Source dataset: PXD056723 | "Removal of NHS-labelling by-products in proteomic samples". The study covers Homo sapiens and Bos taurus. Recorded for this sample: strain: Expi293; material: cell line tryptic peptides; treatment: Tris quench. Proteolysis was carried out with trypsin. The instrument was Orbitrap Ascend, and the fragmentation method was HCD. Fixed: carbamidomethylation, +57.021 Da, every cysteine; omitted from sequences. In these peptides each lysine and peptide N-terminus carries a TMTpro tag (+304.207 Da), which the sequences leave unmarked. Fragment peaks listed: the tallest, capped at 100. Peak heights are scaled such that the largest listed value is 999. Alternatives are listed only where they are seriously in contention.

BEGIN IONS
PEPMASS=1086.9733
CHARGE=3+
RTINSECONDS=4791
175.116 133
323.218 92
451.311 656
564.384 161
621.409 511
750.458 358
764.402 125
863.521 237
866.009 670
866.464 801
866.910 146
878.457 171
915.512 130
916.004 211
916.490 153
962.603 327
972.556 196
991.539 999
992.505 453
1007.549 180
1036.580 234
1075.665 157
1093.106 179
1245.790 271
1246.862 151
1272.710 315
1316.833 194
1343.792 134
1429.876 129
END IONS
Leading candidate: SMAGNIIPAIATTNAVIAGLIVLEGLK [fairly confident, 90%]
Modified residues: only the fixed ones; Formula: C135[13C]14H258N32[15N]4O41S; Monoisotopic mass: 3257.9282 Da; Error: -9.2 ppm; Intensity explained: 45%; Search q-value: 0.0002
Annotated peaks: 451.31 (y1+), 621.41 (y3+), 750.46 (y4+), 878.46 (b6+), 962.60 (y6+), 991.54 (b7+), 1245.79 (y9+), 1272.71 (b10+), 1316.83 (y10+)